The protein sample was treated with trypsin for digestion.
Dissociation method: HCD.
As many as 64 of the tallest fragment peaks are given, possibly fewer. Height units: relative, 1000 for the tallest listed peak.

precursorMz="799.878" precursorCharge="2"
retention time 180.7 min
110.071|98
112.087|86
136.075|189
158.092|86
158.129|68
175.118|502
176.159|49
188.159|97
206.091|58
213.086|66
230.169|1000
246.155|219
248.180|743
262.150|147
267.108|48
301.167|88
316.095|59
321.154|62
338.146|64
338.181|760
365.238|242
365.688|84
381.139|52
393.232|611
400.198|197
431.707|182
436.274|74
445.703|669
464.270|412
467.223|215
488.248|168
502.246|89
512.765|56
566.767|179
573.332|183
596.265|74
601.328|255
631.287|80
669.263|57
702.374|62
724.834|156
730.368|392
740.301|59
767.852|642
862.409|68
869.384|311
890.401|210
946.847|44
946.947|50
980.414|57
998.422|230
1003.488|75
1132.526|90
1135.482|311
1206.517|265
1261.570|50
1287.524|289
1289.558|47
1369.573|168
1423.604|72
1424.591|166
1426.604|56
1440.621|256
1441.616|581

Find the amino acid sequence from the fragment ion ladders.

Since the precursor at m/z 799.878 has charge 2+, its neutral mass is 1597.741 Da.

Reading the y ions from the C-terminus, with water plus a proton (19.018) as the start:
y1 175.118: +156.100 = R
y2 338.181: +163.063 = Y
y3 467.223: +129.042 = E
y4 596.265: +129.042 = E
y6 869.384: +273.119 = tentatively C(+57.02) + L/I, or S + W, order unknown
y7 998.422: +129.038 = E
y8 1135.482: +137.060 = H
y9 1206.517: +71.035 = A
How far from the last y ion to MH+? 392.23 = Y with the terminal +229.16

b series, reading in from the N-terminus, initial value a proton (1.007):
b1 393.232: +392.225 = Y with the terminal +229.16
b2 464.270: +71.038 = A
b3 601.328: +137.058 = H
b4 730.368: +129.040 = E
b5 890.401: +160.033 = C(+57.02)
b6 1003.488: +113.087 = L/I
b7 1132.526: +129.038 = E
b8 1261.570: +129.044 = E
What is left from the last b ion to MH+ less water: 319.17 = tentatively R + Y, order unknown

It matches [TMT6plex]-YAHEC[Carbamidomethyl]IEEYR, which is 1597.740 Da by calculation. Caveat: nothing in these steps tells L from I.

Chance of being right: 99%
Peaks accounted for: {"110.07": "H immonium", "112.09": "R-NH3 immonium", "136.08": "Y immonium", "158.09": "y1-NH3", "175.12": "y1", "230.17": "whole tag", "267.11": "int. HE", "321.15": "y2-NH3", "338.15": "int. AHE", "338.18": "y2", "365.24": "a1", "393.23": "b1", "436.27": "a2", "445.70": "b5++", "464.27": "b2", "467.22": "y3", "502.25": "b6++", "566.77": "b7++", "573.33": "a3", "596.27": "y4", "601.33": "b3", "631.29": "b8++", "702.37": "a4", "730.37": "b4", "862.41": "a5", "869.38": "y6", "890.40": "b5", "980.41": "y7-H2O", "998.42": "y7", "1003.49": "b6", "1132.53": "b7", "1135.48": "y8", "1206.52": "y9", "1261.57": "b8"}